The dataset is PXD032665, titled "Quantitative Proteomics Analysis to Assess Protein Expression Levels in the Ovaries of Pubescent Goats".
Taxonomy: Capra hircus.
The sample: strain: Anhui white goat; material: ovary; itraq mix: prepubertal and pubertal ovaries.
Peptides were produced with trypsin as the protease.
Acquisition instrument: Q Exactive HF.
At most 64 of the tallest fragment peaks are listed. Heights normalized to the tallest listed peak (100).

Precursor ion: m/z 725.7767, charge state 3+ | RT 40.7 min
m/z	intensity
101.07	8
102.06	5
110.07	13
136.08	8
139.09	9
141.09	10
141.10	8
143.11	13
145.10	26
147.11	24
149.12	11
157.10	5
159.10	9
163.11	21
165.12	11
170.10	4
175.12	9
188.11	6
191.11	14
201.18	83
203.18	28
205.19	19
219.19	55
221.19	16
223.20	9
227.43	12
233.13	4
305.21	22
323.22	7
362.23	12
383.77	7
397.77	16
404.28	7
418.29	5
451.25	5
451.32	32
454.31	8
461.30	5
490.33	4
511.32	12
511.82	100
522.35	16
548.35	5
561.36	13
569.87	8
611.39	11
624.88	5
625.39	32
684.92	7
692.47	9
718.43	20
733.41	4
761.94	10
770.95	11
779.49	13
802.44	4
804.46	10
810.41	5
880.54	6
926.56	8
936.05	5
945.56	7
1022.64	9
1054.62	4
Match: (itraq8)-GK(itraq8)LDVQFSGLAK(itraq8)
Posterior probability: 99%
Mods: an iTRAQ 8-plex tag on the N-terminus, an iTRAQ 8-plex tag on K2 and an iTRAQ 8-plex tag on K12; Elemental formula: C78[13C]21H167N24[15N]3O26; Monoisotopic mass: 2174.3191 Da; Backbone bonds with an ion: 11 of 11; Residues the ladder does not order: none
Fragment matches: 451.32 (y1), 522.35 (y2), 692.47 (y4), 779.49 (y5), 926.56 (y6), 1054.62 (y7), 362.23 (b1), 397.77 (b2(2+)), 454.31 (b3(2+)), 1022.64 (b4), 511.82 (b4(2+)), 561.36 (b5(2+)), 625.39 (b6(2+)), 770.95 (b9(2+)), 761.94 (b9-H2O(2+)), 101.07 (imm(Q))